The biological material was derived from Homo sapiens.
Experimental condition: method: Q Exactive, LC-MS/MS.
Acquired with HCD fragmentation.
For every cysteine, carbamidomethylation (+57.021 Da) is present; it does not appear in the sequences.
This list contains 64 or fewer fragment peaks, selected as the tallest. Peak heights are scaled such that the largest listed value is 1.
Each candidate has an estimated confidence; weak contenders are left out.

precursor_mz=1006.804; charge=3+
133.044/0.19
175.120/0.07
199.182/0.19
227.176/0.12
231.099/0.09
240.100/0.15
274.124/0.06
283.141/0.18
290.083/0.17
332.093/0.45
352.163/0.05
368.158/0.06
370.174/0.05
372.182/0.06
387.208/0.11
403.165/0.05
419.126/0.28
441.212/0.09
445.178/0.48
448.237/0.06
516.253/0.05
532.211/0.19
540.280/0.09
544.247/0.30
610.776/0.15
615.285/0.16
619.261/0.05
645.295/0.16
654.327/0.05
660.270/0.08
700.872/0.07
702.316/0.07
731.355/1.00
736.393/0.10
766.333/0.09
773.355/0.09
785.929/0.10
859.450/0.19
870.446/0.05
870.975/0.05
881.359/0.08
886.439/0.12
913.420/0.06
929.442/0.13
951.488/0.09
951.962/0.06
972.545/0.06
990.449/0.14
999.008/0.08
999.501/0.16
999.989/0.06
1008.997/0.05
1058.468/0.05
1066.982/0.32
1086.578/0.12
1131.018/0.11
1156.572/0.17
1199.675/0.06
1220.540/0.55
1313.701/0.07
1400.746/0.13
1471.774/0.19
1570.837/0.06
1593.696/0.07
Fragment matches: imm C(cam) at 133.044, a2 at 199.182, b2 at 227.176, y2 at 231.099, int. PAN at 283.141, y3 at 368.158, int. PANS at 370.174, int. HHP at 372.182, b3 at 387.208, int. LCE at 403.165, int. CEE at 419.126, int. PANSA at 441.212, b4 at 516.253, int. LCEE at 532.211, int. PANSAV at 540.280, y11++ at 610.776, y6 at 619.261, b5 at 645.295, y7 at 766.333, y8 at 881.359, b8 at 886.439, y20-NH3++ at 1058.468, y20++ at 1066.982, y22++ at 1131.018, y11 at 1220.540, y14 at 1593.696
Plausible peptides:
* ILCEELGAPANSAVNCVPLEDFGGHHPD | 90%
Chemical formula: C129H196N36O44S2 | Bonds covered: 13 of 27 | Protein match: Phosphoglucomutase-1 (PGM1, P36871) | Organism: Homo sapiens | Precursor neutral mass: 3017.390 Da | Order not fixed by the main ion series: G7-A8, P9-V14, N15-V17, P18-E20, G23-H25, P27-D28